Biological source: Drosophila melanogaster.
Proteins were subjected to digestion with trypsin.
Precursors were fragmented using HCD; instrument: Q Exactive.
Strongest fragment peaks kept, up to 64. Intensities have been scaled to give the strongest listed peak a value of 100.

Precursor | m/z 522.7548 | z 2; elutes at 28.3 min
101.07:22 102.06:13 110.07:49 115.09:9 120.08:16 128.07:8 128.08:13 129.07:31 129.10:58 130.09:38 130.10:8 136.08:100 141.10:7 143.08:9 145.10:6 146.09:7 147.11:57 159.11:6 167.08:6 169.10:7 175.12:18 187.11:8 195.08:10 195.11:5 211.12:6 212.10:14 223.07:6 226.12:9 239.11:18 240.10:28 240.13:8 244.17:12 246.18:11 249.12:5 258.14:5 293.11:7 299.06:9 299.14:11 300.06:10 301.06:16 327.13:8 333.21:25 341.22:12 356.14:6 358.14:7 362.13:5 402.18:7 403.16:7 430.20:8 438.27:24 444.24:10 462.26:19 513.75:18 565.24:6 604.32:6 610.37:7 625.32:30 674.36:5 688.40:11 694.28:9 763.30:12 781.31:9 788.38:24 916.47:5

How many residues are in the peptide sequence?
It contains 8 residues.

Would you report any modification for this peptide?
No, none.

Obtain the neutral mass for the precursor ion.
That works out to 1043.495 Da: (m/z − 1.00728) × 2.

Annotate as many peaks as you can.
147.11 (y1 +K), 246.18 (y2 +V), 333.21 (y3 +S), 462.26 (y4 +E), 625.32 (y5 +Y), 788.38 (y6 +Y), 129.10 (y1-18), 130.09 (y1-17), 444.24 (y4-18), 239.11 (b2-18), 240.10 (b2-17), 402.18 (b3-18), 403.16 (b3-17), 565.24 (b4-18), 694.28 (b5-18), 781.31 (b6-18), 101.07 (a1), 513.75 (parent-18^2), 159.11 (SV-28 internal), 169.10 (SV-18 internal), 187.11 (SV internal), 293.11 (YE internal), 299.14 (YY-28 internal), 327.13 (YY internal), 102.06 (E immonium), 136.08 (Y immonium)

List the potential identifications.
QQYYESVK 99%

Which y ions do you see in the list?
y1, y2, y3, y4, y5 and y6.